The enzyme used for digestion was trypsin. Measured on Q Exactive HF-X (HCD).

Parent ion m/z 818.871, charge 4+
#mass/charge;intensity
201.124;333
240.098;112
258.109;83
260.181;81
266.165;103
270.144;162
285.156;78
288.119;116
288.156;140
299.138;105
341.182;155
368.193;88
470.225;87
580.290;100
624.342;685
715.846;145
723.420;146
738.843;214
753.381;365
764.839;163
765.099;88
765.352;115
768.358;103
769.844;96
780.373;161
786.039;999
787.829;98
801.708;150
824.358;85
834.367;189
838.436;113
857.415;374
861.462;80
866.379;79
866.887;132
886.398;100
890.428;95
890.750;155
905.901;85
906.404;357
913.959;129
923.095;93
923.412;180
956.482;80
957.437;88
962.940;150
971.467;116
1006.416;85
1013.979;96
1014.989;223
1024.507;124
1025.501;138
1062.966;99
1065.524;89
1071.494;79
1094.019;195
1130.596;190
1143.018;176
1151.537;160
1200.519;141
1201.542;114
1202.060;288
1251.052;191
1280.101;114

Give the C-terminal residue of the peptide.
K, lysine.

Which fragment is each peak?
b2 = 201.124 | internal EQ-H2O = 240.098 | internal EQ = 258.109 | y2 = 266.165 | b3-H2O = 270.144 | internal QGV = 285.156 | internal SAE = 288.119 | b3 = 288.156 | b4-H2O = 341.182 | b5-H2O = 470.225 | y5 = 580.290 | y7 = 824.358 | y22 3+ = 834.367 | y15-H3PO4 2+ = 857.415 | y24 3+ = 886.398 | y15 2+ = 906.404 | y16-H3PO4 2+ = 913.959 | y8 = 956.482 | y16 2+ = 962.940 | y17-H3PO4 2+ = 971.467 | y18-H3PO4 2+ = 1014.989 | y19-H3PO4 2+ = 1065.524 | y9 = 1071.494 | y20-H3PO4 2+ = 1094.019 | y20 2+ = 1143.018 | y21-H3PO4 2+ = 1151.537 | y21 2+ = 1200.519 | y22-H3PO4 2+ = 1202.060 | y22 2+ = 1251.052 | y24-H3PO4 2+ = 1280.101

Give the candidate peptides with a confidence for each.
SLSAEQGVTDGTSDIPER[+6.0201]GNT[+79.9663]DK[+4.0251]EDNAEDK[+4.0251] (very high, 99%)

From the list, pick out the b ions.
b2 and b3.